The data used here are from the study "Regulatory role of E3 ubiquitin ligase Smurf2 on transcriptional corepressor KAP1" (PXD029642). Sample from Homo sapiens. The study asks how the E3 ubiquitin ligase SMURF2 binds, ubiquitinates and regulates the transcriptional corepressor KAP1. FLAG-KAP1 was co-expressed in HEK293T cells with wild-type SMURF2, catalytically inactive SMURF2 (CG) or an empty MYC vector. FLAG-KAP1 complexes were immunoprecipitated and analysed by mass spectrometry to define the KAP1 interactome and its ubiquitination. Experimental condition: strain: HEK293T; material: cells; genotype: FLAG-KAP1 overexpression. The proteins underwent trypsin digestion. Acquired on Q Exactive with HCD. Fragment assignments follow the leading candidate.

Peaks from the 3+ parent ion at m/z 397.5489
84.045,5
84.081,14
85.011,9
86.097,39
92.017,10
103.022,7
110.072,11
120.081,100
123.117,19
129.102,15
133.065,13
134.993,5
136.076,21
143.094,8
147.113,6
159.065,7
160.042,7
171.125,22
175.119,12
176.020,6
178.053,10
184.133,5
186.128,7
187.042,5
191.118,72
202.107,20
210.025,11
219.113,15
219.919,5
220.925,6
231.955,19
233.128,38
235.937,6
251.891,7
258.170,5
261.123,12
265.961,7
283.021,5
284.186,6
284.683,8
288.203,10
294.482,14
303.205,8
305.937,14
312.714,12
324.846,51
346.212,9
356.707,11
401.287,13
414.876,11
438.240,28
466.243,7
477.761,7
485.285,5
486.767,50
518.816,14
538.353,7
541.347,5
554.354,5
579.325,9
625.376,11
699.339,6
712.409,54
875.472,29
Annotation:
| m/z | ion |
|---|---|
| 86.097 | immonium L/I |
| 110.072 | immonium H |
| 120.081 | immonium F |
| 136.076 | immonium Y |
| 175.119 | y1 |
| 191.118 | a2 |
| 219.113 | b2 |
| 233.128 | internal-PY-CO |
| 261.123 | internal-PY |
| 288.203 | y2 |
| 324.846 | y8 3+ |
| 356.707 | y6 2+ |
| 401.287 | y3 |
| 438.240 | y7 2+ |
| 477.761 | y8-H2O 2+ |
| 486.767 | y8 2+ |
| 625.376 | y5 |
| 712.409 | y6 |
| 875.472 | y7 |
Suggested sequence: AFPYSSHLIR, 0.99
Mods: none; Molecular formula: C56H83N15O14; Theoretical neutral mass: 1189.6244 Da; Mass error: +0.4 ppm; Share of listed intensity explained: 59%; Bond coverage: 7 of 9; Protein: Zinc finger protein 267 (ZNF267, Q14586); Position in protein: 556-565; Species: Homo sapiens; Observed mass: 1189.625 Da